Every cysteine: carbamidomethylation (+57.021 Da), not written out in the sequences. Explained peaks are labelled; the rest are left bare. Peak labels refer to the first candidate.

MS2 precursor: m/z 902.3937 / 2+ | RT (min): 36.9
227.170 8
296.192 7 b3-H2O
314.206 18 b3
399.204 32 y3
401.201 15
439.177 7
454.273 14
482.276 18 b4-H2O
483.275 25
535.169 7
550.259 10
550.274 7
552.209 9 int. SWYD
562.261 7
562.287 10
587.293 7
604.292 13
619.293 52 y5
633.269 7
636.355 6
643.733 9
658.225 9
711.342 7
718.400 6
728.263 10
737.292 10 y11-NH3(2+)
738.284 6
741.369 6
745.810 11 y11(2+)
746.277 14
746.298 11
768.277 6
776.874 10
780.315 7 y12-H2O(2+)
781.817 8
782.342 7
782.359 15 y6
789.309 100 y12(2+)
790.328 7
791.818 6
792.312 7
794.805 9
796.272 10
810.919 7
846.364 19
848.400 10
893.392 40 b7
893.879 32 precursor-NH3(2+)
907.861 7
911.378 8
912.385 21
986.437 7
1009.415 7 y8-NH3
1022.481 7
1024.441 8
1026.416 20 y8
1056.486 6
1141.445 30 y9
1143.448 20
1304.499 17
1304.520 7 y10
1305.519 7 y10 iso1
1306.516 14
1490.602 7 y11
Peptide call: LISWYDN(+0.98)EYGYSHR (50%)
Measured neutral mass: 1802.773 Da

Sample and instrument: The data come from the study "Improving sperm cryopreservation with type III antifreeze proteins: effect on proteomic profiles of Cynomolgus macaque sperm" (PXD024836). Conditions of this sample: organism: Macaca fascicularis; material: sperm. The protease here was trypsin. The mass spectrometer used for acquisition was timsTOF Pro.